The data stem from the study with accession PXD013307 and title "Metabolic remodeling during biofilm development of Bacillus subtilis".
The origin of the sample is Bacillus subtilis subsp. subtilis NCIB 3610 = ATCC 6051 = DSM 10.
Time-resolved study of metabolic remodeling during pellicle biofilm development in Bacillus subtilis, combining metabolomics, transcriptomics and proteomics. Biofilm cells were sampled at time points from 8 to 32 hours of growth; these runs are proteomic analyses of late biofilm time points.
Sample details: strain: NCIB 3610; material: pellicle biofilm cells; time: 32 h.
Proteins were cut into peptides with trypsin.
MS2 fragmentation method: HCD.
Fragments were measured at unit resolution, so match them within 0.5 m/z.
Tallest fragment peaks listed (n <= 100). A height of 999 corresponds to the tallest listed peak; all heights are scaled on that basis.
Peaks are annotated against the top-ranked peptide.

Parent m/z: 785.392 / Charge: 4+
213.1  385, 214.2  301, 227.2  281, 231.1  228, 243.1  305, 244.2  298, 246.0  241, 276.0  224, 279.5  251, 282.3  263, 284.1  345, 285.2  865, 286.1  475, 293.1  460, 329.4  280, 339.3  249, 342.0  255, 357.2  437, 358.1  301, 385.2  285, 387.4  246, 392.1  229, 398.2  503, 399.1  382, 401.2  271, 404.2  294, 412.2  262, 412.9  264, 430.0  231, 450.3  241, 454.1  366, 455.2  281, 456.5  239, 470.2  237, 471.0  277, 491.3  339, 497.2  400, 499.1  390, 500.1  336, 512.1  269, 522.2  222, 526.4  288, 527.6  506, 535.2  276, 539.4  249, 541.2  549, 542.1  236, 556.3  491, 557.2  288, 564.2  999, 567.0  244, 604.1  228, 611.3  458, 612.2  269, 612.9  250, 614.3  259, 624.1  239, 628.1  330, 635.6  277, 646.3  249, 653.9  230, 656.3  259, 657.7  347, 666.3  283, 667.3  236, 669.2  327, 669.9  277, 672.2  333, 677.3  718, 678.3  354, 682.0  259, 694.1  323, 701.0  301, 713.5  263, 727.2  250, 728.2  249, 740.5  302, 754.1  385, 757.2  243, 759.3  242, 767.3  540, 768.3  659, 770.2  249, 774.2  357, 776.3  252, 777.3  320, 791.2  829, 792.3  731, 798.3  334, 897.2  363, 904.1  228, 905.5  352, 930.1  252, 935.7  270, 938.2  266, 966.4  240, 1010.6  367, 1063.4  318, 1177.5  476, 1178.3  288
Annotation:
404.2 y3
564.2 y4
677.3 y5
339.3 y5^2
791.2 y6
1177.5 y10
768.3 y13^2
213.1 b2
556.3 b5
678.3 y5 13C
Sequence: LVTNQIELSAYELENMLDGTLNLC[Carbamidomethyl]QEK
Est. probability: 99%
Mods: carbamidomethylation on C24; Elemental formula: C134H220N34O48S2; Explained intensity: 16%; Cleavages seen: 8 of 26; Protein: Uncharacterized oxidoreductase YcsN (ycsN, P42972); Taxon: Bacillus subtilis; Observed mass: 3137.539 Da; Residues the ladder does not order: L1-V2, T3-Q5, I6-E14, N15-L17, D18-L21, Q25-K27